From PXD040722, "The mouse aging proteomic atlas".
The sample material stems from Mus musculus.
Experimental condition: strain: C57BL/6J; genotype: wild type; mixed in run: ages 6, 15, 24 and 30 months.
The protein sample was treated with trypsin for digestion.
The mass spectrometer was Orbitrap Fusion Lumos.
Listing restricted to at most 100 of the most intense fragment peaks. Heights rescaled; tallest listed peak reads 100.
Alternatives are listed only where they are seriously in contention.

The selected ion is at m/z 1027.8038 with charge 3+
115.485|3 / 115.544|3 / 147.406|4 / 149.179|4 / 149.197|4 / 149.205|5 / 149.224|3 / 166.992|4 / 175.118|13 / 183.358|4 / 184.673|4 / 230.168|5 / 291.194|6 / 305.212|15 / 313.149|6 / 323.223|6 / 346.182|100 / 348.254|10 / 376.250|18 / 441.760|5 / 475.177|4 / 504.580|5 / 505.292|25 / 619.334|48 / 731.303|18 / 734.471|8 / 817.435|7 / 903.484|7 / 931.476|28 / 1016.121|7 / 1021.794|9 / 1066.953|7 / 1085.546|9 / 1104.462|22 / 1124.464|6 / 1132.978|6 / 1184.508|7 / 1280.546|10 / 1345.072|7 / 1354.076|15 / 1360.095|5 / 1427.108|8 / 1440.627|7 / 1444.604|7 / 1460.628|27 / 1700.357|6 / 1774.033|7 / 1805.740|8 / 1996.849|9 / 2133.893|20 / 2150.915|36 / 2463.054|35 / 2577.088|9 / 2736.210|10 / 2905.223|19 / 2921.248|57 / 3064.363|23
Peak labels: y1 at 175.118, intact tag at 305.212, internal-NPT at 313.149, y3 at 346.182, a1 at 348.254, b1 at 376.250, b2 at 505.292, b3 at 619.334, y8-H2O at 731.303, b5 at 817.435, a6 at 903.484, b6 at 931.476, parent-H2O³⁺ at 1021.794, y22-H2O²⁺ at 1066.953, b8 at 1085.546, y12 at 1104.462, y23-NH3²⁺ at 1124.464, y23²⁺ at 1132.978, y26-NH3²⁺ at 1280.546, y27-NH3²⁺ at 1345.072, b25-NH3²⁺ at 1360.095, y14-H2O at 1460.628, y20 at 1996.849, y22-NH3 at 2133.893, y22 at 2150.915, y25 at 2463.054, y26 at 2577.088, b25 at 2736.210
Proposed peptides:
  (tmtpro)-AENPTNPGPGGSGYW(diox)RPGNSGSGSDGNR (speculative, 35%)